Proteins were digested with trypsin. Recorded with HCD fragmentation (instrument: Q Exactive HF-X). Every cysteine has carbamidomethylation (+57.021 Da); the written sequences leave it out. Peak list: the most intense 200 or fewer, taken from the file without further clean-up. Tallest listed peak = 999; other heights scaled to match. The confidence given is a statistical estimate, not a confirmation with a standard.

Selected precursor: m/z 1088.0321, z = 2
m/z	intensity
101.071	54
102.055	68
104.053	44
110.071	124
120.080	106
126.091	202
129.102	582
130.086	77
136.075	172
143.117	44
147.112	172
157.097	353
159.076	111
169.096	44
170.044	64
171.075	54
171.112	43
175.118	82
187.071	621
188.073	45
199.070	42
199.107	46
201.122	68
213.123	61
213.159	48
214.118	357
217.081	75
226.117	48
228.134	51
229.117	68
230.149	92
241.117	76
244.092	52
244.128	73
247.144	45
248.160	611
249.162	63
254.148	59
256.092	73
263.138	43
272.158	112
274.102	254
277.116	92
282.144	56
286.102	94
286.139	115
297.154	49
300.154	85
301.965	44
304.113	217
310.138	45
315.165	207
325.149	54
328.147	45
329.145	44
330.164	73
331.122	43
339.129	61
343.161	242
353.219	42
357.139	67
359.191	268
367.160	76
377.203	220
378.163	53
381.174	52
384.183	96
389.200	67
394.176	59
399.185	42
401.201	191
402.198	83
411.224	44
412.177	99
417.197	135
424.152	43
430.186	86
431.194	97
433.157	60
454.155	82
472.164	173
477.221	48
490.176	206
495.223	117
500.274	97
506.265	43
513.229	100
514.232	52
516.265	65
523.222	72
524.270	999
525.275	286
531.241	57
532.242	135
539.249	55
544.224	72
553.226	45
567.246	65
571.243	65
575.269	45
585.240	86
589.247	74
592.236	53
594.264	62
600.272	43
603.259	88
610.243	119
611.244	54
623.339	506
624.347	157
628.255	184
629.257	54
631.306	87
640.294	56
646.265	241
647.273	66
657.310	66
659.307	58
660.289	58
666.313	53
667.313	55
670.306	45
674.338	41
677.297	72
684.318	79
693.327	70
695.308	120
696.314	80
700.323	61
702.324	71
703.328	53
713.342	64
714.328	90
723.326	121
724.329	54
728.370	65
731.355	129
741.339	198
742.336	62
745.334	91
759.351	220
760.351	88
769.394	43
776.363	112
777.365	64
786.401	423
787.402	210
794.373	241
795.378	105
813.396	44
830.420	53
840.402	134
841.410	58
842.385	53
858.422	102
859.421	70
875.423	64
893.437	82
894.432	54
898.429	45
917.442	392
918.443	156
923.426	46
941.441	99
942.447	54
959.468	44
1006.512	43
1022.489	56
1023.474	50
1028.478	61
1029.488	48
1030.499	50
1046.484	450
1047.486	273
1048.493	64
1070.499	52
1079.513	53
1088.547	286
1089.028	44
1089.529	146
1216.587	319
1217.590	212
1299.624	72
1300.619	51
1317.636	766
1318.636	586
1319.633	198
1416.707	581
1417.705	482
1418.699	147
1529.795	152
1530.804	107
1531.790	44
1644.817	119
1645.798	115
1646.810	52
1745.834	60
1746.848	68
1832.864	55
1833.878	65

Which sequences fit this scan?
1) GVGESTDIVTK[Acetyl]EMYVFETK (confidence 99%)

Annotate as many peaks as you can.
102.06 (imm(E)), 104.05 (imm(M)), 120.08 (imm(F)), 126.09 (imm(K(ac)-NH3)), 129.10 (a2), 130.09 (y1-NH3), 136.08 (imm(Y)), 143.12 (imm(K(ac))), 147.11 (y1), 157.10 (b2), 159.08 (internal-GE-CO), 187.07 (internal-GE), 188.07 (internal-GE isotope), 199.07 (internal-ES-H2O), 201.12 (internal-VT), 213.16 (internal-IV), 214.12 (b3), 217.08 (internal-ES), 229.12 (internal-DI), 230.15 (y2-H2O), 247.14 (internal-VF), 248.16 (y2), 249.16 (y2 isotope), 254.15 (internal-TK[Acetyl]-H2O), 256.09 (internal-GES-H2O), 263.14 (internal-YV), 272.16 (internal-TK[Acetyl]), 274.10 (internal-GES), 277.12 (internal-FE), 282.14 (internal-K[Acetyl]E-H2O), 286.10 (internal-STD-H2O), 286.14 (internal-VGE), 300.15 (internal-K[Acetyl]E), 304.11 (internal-STD), 315.17 (a4), 325.15 (b4-H2O), 330.16 (internal-TDI), 343.16 (b4), 359.19 (y3-H2O), 377.20 (y3), 378.16 (internal-FET), 394.18 (internal-MYV), 401.20 (internal-TK[Acetyl]E), 412.18 (b5-H2O), 417.20 (internal-STDI), 424.15 (internal-EMY), 431.19 (internal-K[Acetyl]EM), 433.16 (internal-ESTD), 500.27 (internal-VTK[Acetyl]E), 506.27 (y4-H2O), 513.23 (b6-H2O), 514.23 (b6-H2O isotope), 523.22 (internal-EMYV), 524.27 (y4), 525.28 (y4 isotope), 531.24 (b6), 532.24 (internal-TK[Acetyl]EM), 539.25 (internal-YVFE), 623.34 (y5), 624.35 (y5 isotope), 628.26 (b7-H2O), 629.26 (b7-H2O isotope), 646.27 (b7), 647.27 (b7 isotope), 731.36 (a8), 741.34 (b8-H2O), 742.34 (b8-H2O isotope), 759.35 (b8), 760.35 (b8 isotope), 786.40 (y6), 787.40 (y6 isotope), 830.42 (a9), 840.40 (b9-H2O), 841.41 (b9-H2O isotope), 858.42 (b9), 859.42 (b9 isotope), 917.44 (y7), 918.44 (y7 isotope), 959.47 (b10), 1028.48 (y8-H2O), 1029.49 (y8-H2O isotope), 1030.50 (y8-H2O 2nd isotope), 1046.48 (y8), 1047.49 (y8 isotope), 1048.49 (y8 2nd isotope), 1079.51 (p-NH3(2+)), 1216.59 (y9), 1217.59 (y9 isotope), 1299.62 (y10-H2O), 1300.62 (y10-H2O isotope), 1317.64 (y10), 1318.64 (y10 isotope), 1319.63 (y10 2nd isotope), 1416.71 (y11), 1417.71 (y11 isotope), 1418.70 (y11 2nd isotope), 1529.80 (y12), 1530.80 (y12 isotope), 1644.82 (y13)

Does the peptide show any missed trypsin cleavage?
There are none.

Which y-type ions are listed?
y1, y2, y3, y4, y5, y6, y7, y8, y9, y10, y11, y12 and y13.

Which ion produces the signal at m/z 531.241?
The identity of the m/z 531.241 peak is b6: the first 6 residues (GVGEST), charge 1+.